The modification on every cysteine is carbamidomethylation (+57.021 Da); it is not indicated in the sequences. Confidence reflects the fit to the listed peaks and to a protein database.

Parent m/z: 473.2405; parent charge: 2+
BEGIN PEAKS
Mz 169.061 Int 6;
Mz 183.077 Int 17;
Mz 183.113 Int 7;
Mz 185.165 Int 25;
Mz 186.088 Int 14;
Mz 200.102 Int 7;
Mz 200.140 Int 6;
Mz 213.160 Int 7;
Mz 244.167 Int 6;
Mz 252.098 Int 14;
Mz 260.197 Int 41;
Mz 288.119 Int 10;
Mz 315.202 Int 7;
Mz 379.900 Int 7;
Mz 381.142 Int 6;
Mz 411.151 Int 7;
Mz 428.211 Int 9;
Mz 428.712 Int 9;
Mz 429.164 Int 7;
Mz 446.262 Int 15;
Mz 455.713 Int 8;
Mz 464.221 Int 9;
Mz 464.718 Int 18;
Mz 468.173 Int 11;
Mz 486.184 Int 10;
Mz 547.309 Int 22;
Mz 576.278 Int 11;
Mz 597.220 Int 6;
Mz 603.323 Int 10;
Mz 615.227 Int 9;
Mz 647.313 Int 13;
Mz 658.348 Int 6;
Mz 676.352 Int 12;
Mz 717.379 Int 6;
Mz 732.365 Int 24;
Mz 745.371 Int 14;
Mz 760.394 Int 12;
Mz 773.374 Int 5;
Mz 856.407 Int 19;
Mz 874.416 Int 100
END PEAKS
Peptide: GQLAADQSR
Confidence: 90%
Other possibilities: none found
Modifications: none; Elemental formula: C37H64N14O15; Monoisotopic mass: 944.4676 Da; Matched intensity: 10%; Cleavages seen: 3 of 8; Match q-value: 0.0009; Order taken from the database: G1-Q2, A5-R9
Fragment ions:
* 576.28 = y5
* 647.31 = y6 +A
* 760.39 = y7 +L
* 186.09 = b2 +GQ
* 169.06 = b2-NH3

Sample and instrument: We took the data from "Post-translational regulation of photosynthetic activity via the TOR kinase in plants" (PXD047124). The biological source of the sample is Nicotiana benthamiana. Conditions of this sample: material: leaf; treatment: biotin labelling; time: 2 h; extract: streptavidin enrichment of biotinylated proteins. Protease: trypsin. Instrument: Q Exactive; fragmentation: HCD.